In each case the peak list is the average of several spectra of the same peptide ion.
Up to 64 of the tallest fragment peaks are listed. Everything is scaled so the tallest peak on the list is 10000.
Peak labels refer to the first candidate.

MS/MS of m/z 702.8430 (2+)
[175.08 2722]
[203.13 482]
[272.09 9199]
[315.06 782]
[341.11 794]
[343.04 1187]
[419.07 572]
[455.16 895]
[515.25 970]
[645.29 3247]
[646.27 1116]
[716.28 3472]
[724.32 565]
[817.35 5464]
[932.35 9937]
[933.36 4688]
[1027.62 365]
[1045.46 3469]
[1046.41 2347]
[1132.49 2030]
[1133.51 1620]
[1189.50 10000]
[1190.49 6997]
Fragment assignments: {"y1+ +R": 175.08, "y2+ +P": 272.09, "y5+ +MIE": 645.29, "y6+ +A": 716.28, "y7+ +T": 817.35, "y8+ +D": 932.35, "y9+ +I": 1045.46, "y10+ +S": 1132.49, "y11+ +G": 1189.50, "y9-H2O+": 1027.62, "b4-NH3+": 343.04, "b5-H2O+": 455.16, "y5+ 13C": 646.27, "y8+ 13C": 933.36, "y9+ 13C": 1046.41, "y11+ 13C": 1190.49}
Hits: {"SQGSIDTAMIEPR": "99%"}
Calculated monoisotopic mass: 1403.6715 Da | Order taken from the database: S1-Q2, M9-E11

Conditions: This sample is of Zea mays origin. Fragmentation method: HCD. Low-resolution MS/MS; allow 0.5 m/z on fragment masses.